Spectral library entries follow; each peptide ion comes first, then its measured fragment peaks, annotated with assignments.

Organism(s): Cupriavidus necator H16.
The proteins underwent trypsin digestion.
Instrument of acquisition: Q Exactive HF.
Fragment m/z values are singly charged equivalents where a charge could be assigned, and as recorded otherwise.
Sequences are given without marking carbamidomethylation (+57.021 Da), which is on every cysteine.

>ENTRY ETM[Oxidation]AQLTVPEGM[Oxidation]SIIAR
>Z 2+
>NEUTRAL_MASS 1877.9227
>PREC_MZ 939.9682
m/z:101.071 I:4 id:imm Q
m/z:122.181 I:3
m/z:125.806 I:3
m/z:166.054 I:4
m/z:175.119 I:14 id:y1
m/z:191.085 I:4 id:int. M[Oxidation]A-CO
m/z:200.103 I:7 id:int. AQ
m/z:210.562 I:20
m/z:219.080 I:9 id:int. M[Oxidation]A
m/z:246.155 I:4 id:y2
m/z:249.089 I:8 id:int. TM[Oxidation]
m/z:296.123 I:4
m/z:305.221 I:5
m/z:316.096 I:5
m/z:325.186 I:5
m/z:342.111 I:31
m/z:347.137 I:15 id:int. M[Oxidation]AQ
m/z:359.241 I:7 id:y3
m/z:360.123 I:46 id:b3-H2O
m/z:378.131 I:11 id:b3
m/z:384.193 I:4
m/z:396.224 I:6
m/z:403.164 I:4
m/z:431.160 I:23 id:b4-H2O
m/z:448.186 I:15 id:int. TM[Oxidation]AQ
m/z:449.176 I:8 id:b4
m/z:466.194 I:11
m/z:551.327 I:4
m/z:559.219 I:5 id:b5-H2O
m/z:560.225 I:5
m/z:577.227 I:7 id:b5
m/z:624.952 I:3
m/z:672.303 I:13 id:b6-H2O
m/z:763.410 I:9 id:y7
m/z:773.350 I:5 id:b7-H2O
m/z:925.511 I:94 id:y9-CH4SO
m/z:964.721 I:4
m/z:989.508 I:100 id:y9
m/z:1024.581 I:10 id:y10-CH4SO
m/z:1088.575 I:10 id:y10
m/z:1125.624 I:31 id:y11-CH4SO
m/z:1189.611 I:29 id:y11
m/z:1238.705 I:22 id:y12-CH4SO
m/z:1302.700 I:19 id:y12
Reliability: almost certain, 99%